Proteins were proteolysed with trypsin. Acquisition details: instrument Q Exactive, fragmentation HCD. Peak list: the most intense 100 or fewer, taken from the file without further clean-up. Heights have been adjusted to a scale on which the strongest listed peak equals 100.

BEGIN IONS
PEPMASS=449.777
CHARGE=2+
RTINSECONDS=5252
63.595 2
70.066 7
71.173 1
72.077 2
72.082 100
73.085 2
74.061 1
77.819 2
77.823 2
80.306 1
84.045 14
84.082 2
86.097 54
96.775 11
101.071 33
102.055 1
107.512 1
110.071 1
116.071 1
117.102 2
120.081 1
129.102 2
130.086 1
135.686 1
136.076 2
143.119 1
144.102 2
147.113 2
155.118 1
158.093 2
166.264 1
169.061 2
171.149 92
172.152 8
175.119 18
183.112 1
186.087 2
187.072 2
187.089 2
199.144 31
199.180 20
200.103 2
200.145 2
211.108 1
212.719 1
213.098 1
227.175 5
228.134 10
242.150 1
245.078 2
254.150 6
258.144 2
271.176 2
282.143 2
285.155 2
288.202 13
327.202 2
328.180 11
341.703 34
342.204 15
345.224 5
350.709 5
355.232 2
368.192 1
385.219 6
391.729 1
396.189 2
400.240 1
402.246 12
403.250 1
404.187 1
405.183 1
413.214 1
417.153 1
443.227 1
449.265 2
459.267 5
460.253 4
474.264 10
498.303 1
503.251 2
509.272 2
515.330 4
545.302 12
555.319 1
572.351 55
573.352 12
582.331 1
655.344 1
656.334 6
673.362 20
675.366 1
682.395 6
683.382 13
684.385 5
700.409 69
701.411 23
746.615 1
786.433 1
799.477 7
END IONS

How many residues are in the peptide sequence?
It contains 8 residues.

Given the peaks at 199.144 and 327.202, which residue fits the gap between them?
The difference is 128.058, which corresponds to glutamine (Q), residue mass 128.059.

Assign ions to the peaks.
y1 (175.119) | y2 (288.202) | y3 (402.246) | y4 (515.330) | y5 (572.351) | y6 (700.409) | y6^2+ (350.709) | y7 (799.477) | y7^2+ (400.240) | b2 (199.144) | b3 (327.202) | y1-NH3 (158.093) | y2-NH3 (271.176) | y3-NH3 (385.219) | y4-NH3 (498.303) | y5-NH3 (555.319) | y6-NH3 (683.382) | y7-NH3^2+ (391.729) | a2 (171.149) | QG internal (186.087) | VQ internal (228.134) | VQG internal (285.155) | QGIN internal (413.214) | Imm-V (72.082) | Imm-Q-NH3 (84.045) | Imm-L/I (86.097) | Imm-Q (101.071) | Imm-V 13C (73.085) | a2 13C (172.152) | b2 13C (200.145) | y3 13C (403.250) | y5 13C (573.352) | y6-NH3 13C (684.385) | y6 13C (701.411)

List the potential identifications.
VVQGINLR [confident]

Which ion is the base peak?
Peak m/z 72.082 -> Imm-V: the immonium ion of valine.

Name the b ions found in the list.
b2 and b3.

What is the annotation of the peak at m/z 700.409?
The identity of the m/z 700.409 peak is y6: the last 6 residues (QGINLR), charge 1+.

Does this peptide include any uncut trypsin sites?
None present.